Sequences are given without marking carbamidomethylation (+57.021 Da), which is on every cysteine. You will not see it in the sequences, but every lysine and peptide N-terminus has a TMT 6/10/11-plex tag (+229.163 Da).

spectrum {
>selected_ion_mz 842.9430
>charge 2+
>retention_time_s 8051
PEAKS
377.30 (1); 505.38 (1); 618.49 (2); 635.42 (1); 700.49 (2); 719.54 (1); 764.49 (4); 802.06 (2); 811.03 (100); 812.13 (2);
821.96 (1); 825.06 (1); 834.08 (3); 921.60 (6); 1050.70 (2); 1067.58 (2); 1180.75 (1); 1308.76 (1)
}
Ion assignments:
y5 635.42
y6 +E 764.49
b1 +F 377.30
b2 +Q 505.38
b4 +LT 719.54
b6 +SD 921.60
parent-H2O^2 834.08
Call: FQLTSDEM[Oxidation]SLLR
How sure: fairly high
Modified residues: oxidation on M8; Calculated monoisotopic mass: 1683.8705 Da; Intensity explained: 14%; Backbone bonds with an ion: 5 of 11; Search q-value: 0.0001; Protein: Conserved oligomeric Golgi complex subunit 6 (COG6, Q9Y2V7); Position in protein: 160-171; Precursor neutral mass: 1683.871 Da

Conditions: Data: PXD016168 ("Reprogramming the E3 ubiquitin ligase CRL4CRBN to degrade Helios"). The sample was taken from Homo sapiens. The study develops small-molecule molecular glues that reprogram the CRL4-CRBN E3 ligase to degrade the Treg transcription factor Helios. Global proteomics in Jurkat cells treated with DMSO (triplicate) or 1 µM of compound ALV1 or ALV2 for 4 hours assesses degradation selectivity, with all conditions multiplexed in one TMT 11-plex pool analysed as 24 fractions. Experimental condition: run type: fraction series; strain: Jurkat; material: cells; health: T-cell acute lymphoblastic leukemia cell line; time: 4 hours; tmt channels: vehicle (DMSO) x3, ALV1 1 µM, ALV2 1 µM; fraction: 17. The digestion used trypsin. Spectra were acquired by CID fragmentation; the instrument was Orbitrap Fusion Lumos. Fragment masses are of low resolution, good to about 0.5 m/z.